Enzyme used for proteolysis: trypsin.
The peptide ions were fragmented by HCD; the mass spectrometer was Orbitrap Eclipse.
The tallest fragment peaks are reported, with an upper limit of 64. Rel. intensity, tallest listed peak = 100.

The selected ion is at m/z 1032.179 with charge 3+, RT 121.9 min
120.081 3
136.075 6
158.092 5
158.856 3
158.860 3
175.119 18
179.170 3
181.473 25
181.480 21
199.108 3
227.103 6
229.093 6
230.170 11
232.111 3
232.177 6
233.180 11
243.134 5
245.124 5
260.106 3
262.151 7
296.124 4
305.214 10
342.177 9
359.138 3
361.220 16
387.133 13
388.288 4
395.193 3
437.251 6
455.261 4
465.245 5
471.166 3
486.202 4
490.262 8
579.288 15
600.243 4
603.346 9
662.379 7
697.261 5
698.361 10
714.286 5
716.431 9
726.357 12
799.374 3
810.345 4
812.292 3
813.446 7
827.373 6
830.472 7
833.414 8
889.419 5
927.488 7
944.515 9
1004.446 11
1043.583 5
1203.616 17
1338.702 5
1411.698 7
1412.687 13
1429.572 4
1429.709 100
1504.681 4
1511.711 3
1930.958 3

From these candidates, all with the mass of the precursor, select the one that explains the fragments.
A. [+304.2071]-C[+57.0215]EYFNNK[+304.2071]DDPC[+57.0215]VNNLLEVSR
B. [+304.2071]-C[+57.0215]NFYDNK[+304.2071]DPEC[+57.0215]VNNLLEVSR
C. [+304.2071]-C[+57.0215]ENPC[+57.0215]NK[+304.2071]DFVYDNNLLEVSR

Candidate B. The counts of b and y ions that match are 11 for A, 17 for B and 9 for C.

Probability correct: 99%
Ions assigned: y1 (175.119), y2 (262.151), y3 (361.220), y4 (490.262), y5 (603.346), y6 (716.431), y7 (830.472), y8 (944.515), y9 (1043.583), y10 (1203.616), y12 (1429.709), b1 (465.245), b2 (579.288), b3 (726.357), b4 (889.419), b5 (1004.446), b8++ (833.414), y1-NH3 (158.092), y2-NH3 (245.124), y7-NH3 (813.446), y8-NH3 (927.488), y12-H2O (1411.698), y12-NH3 (1412.687), a1 (437.251), a3 (698.361), internal PE-CO (199.108), internal PE (227.103), internal NN (229.093), internal C[+57.0215]V-CO (232.111), internal LE (243.134), internal C[+57.0215]V (260.106), internal NNL (342.177), internal PEC[+57.0215] (387.133), internal NNLL (455.261), internal PEC[+57.0215]V (486.202), internal PEC[+57.0215]VN (600.243), internal DNK[+304.2071] (662.379), internal PEC[+57.0215]VNN (714.286), Imm-F (120.081), Imm-Y (136.075), tag ion (305.214)